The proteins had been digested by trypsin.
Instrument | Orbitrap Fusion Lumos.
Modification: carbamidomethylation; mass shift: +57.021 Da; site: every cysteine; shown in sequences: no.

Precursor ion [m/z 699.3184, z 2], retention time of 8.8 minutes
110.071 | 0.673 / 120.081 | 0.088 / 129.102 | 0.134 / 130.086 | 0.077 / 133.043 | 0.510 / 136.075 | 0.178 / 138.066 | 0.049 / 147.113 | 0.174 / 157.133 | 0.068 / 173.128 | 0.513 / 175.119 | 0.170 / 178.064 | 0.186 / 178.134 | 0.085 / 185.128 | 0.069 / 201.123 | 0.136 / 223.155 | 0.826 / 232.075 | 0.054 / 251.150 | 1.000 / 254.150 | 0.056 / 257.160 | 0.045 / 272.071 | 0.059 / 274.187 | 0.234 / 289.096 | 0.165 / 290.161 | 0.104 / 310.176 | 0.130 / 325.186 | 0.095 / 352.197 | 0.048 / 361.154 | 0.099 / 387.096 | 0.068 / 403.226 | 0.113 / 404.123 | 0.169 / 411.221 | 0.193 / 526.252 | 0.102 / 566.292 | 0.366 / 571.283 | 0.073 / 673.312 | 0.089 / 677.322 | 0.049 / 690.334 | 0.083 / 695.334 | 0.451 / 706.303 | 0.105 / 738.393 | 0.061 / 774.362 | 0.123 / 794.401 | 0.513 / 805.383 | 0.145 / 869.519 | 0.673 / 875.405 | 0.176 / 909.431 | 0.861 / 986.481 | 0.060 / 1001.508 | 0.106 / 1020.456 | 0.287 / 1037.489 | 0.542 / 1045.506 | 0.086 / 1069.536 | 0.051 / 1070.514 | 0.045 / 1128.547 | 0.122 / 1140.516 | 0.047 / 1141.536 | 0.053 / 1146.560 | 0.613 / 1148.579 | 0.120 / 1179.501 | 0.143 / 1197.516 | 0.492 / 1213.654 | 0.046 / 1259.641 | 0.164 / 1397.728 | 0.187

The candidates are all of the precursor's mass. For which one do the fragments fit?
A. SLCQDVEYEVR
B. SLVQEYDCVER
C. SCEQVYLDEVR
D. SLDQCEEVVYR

Result: A, SLCQDVEYEVR.

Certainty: confident
Explained peaks: 133.04 Imm-C(cam) | 136.08 Imm-Y | 173.13 a2 | 175.12 y1 | 201.12 b2 | 257.16 y2-NH3 | 274.19 y2 | 361.15 b3 | 403.23 y3 | 404.12 int. CQD | 566.29 y4 | 677.32 y5-H2O | 695.33 y5 | 794.40 y6 | 909.43 y7 | 1020.46 y8-NH3 | 1037.49 y8 | 1179.50 y9-H2O | 1197.52 y9